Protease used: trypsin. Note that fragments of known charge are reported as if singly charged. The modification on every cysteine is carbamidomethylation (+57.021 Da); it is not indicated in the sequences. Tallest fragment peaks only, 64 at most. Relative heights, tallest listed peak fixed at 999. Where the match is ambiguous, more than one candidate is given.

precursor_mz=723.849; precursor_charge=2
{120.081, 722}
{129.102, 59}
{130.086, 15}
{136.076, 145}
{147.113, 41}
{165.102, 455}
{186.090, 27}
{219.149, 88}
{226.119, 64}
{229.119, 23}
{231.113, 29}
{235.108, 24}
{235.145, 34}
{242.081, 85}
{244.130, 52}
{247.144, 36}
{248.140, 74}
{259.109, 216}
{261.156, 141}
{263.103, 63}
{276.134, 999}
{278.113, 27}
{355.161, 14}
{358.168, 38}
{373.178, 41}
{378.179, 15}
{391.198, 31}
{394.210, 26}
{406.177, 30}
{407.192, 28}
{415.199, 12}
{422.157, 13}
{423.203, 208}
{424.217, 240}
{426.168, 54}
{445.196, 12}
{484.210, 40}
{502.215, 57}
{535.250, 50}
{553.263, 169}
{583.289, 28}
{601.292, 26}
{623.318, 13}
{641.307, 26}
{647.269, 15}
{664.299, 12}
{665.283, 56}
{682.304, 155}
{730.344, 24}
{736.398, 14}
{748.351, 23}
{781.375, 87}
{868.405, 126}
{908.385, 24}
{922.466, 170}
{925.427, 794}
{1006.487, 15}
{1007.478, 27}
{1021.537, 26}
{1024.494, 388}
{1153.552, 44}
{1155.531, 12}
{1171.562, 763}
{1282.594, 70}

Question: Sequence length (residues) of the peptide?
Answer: 12 amino acid residues.

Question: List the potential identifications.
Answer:
#1 FQFVGSVEEYNK: 99%

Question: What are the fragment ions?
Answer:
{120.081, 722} [Imm-F]
{129.102, 59} [y1-H2O]
{130.086, 15} [y1-NH3]
{136.076, 145} [Imm-Y]
{147.113, 41} [y1]
{165.102, 455} [none]
{186.090, 27} [none]
{219.149, 88} [internal FV-CO]
{226.119, 64} [none]
{229.119, 23} [internal VE]
{231.113, 29} [none]
{235.108, 24} [none]
{235.145, 34} [none]
{242.081, 85} [none]
{244.130, 52} [y2-NH3]
{247.144, 36} [internal FV]
{248.140, 74} [a2]
{259.109, 216} [b2-NH3]
{261.156, 141} [y2]
{263.103, 63} [none]
{276.134, 999} [b2]
{278.113, 27} [internal YN]
{355.161, 14} [none]
{358.168, 38} [none]
{373.178, 41} [none]
{378.179, 15} [none]
{391.198, 31} [internal FVGS]
{394.210, 26} [none]
{406.177, 30} [b3-NH3]
{407.192, 28} [y3-NH3]
{415.199, 12} [none]
{422.157, 13} [internal EEY]
{423.203, 208} [b3]
{424.217, 240} [y3]
{426.168, 54} [none]
{445.196, 12} [internal SVEE]
{484.210, 40} [none]
{502.215, 57} [none]
{535.250, 50} [y4-H2O]
{553.263, 169} [y4]
{583.289, 28} [none]
{601.292, 26} [none]
{623.318, 13} [none]
{641.307, 26} [y11-H2O^2]
{647.269, 15} [none]
{664.299, 12} [y5-H2O]
{665.283, 56} [y5-NH3]
{682.304, 155} [y5]
{730.344, 24} [none]
{736.398, 14} [none]
{748.351, 23} [none]
{781.375, 87} [y6]
{868.405, 126} [y7]
{908.385, 24} [none]
{922.466, 170} [none]
{925.427, 794} [y8]
{1006.487, 15} [y9-H2O]
{1007.478, 27} [none]
{1021.537, 26} [none]
{1024.494, 388} [y9]
{1153.552, 44} [y10-H2O]
{1155.531, 12} [none]
{1171.562, 763} [y10]
{1282.594, 70} [none]

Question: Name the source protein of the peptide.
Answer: RNA helicase (LOC113494385, A0A7E5VJX0, Trichoplusia ni), residues 50 to 61; the same sequence is also encoded elsewhere (other genes: 1).